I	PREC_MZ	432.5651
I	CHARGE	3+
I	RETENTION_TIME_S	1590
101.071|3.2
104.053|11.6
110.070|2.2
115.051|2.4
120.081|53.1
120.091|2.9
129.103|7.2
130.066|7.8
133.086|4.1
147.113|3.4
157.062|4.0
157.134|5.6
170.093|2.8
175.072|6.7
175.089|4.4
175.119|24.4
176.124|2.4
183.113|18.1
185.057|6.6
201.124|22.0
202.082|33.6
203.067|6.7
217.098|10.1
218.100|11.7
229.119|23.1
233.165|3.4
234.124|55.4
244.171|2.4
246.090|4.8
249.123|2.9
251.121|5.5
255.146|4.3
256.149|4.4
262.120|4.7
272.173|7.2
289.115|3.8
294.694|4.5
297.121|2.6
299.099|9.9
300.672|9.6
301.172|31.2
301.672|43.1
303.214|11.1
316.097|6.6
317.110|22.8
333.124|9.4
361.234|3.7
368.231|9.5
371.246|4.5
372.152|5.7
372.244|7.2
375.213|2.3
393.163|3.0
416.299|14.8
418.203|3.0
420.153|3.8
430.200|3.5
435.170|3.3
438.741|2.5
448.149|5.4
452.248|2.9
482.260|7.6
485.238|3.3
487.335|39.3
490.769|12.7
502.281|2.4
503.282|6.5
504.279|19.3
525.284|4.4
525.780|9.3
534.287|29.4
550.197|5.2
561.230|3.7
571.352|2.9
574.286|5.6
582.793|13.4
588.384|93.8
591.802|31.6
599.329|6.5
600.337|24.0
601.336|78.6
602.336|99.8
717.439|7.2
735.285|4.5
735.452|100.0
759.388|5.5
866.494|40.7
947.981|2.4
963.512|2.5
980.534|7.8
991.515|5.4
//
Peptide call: LDSNMFTAIKR (firm, 99%)
Modified residues: none
Chemical formula: C56H94N16O17S
Monoisotopic mass: 1294.6704 Da
Mass error: +2.4 ppm
Matched intensity: 55%
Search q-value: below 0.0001
Taxon: Cellulophaga lytica
Residues whose order the peaks leave open: none
Fragment ions:
104.053,immonium M
120.081,immonium F
175.072,int DS-CO
175.119,y1
176.124,y1 M+1
185.057,int DS-H2O
201.124,a2
202.082,int SN
203.067,int DS
229.119,b2
244.171,y4(2+)
246.090,int NM
249.123,int FT
294.694,y5(2+)
299.099,int DSN-H2O
303.214,y2
317.110,int DSN
333.124,int SNM
368.231,y6(2+)
393.163,int NMF
416.299,y3
430.200,b4
448.149,int DSNM
482.260,y8-NH3(2+)
487.335,y4
490.769,y8(2+)
525.284,y9-H2O(2+)
525.780,y9-NH3(2+)
534.287,y9(2+)
561.230,b5
571.352,y5-NH3
582.793,y10-H2O(2+)
588.384,y5
591.802,y10(2+)
717.439,y6-H2O
735.452,y6
866.494,y7
963.512,y8-NH3
980.534,y8

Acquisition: The study's record names Cellulophaga lytica and Pseudosulfitobacter pseudonitzschiae. The sample: material: cells from agar colonies; medium: RMAR agar (1.2% agar). Enzyme used for proteolysis: trypsin. Peptides were fragmented with HCD and the spectra were recorded on Orbitrap Exploris 480.